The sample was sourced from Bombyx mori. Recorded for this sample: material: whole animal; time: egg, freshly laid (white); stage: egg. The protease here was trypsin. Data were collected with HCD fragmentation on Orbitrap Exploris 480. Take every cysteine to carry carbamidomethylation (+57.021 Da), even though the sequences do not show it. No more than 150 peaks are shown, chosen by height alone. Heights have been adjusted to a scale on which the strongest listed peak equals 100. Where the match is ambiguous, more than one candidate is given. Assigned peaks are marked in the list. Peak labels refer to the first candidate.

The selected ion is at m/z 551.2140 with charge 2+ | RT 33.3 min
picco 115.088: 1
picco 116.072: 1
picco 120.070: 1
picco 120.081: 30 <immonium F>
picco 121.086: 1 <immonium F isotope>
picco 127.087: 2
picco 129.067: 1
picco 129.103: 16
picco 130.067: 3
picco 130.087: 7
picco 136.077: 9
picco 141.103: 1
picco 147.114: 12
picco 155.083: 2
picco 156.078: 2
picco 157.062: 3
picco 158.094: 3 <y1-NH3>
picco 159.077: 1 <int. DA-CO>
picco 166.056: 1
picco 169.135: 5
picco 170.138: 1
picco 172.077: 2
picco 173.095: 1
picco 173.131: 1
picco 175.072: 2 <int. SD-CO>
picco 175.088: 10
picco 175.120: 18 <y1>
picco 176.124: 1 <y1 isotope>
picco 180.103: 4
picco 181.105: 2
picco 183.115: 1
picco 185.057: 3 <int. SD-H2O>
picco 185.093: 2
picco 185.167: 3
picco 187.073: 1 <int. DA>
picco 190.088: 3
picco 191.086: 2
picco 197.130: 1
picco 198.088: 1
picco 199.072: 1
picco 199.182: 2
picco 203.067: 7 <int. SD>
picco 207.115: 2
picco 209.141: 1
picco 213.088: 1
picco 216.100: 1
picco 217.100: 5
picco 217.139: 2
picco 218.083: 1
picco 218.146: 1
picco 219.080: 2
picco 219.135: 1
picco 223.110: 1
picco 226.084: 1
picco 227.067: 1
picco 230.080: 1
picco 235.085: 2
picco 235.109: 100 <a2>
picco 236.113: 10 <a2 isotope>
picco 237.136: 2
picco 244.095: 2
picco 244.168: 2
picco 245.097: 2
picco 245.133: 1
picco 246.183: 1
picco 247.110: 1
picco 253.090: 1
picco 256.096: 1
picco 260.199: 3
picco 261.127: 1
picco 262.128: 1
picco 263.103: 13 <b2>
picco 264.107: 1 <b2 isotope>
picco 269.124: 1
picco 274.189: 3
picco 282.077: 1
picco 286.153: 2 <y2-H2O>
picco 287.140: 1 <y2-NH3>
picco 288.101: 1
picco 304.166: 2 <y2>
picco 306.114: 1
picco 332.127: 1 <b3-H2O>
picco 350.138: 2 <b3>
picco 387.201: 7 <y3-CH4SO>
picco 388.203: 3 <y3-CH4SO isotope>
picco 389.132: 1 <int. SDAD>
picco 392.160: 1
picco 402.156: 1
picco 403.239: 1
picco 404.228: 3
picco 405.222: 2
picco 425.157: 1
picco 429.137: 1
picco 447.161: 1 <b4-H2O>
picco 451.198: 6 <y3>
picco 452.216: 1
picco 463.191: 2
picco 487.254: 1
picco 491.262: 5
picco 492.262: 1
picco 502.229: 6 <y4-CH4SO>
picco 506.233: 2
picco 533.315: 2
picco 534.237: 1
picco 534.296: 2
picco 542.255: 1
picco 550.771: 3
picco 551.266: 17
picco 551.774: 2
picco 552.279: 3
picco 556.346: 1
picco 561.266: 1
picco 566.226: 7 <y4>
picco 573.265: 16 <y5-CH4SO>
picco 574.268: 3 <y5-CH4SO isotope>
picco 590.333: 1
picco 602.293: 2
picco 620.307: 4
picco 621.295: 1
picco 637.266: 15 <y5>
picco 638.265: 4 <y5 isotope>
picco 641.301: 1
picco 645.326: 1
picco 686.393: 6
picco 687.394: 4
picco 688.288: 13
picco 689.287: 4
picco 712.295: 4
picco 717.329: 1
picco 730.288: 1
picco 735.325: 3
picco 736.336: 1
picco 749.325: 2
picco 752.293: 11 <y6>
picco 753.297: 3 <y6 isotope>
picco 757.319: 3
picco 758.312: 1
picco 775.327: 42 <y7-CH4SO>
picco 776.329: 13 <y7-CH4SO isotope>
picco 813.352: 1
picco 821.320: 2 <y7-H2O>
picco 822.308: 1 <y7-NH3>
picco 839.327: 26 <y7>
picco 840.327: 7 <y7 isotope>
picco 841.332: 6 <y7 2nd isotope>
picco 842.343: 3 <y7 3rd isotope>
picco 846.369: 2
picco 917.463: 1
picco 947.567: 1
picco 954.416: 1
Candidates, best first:
#1 DFSDADM(+15.99)ER (99%)
PTMs: oxidation on M7 | Molecular formula: C43H64N12O20S | Calculated mass: 1100.4081 Da | Precursor mass error: +4.9 ppm | Matched intensity: 58% | Bond coverage: 7 of 8 | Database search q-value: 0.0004 | Protein match: LDLR chaperone boca (101745690, A0A8R2AQU8) | Protein's organism: Bombyx mori | Observed mass: 1100.413 Da | Stretches of unproven order: D1-F2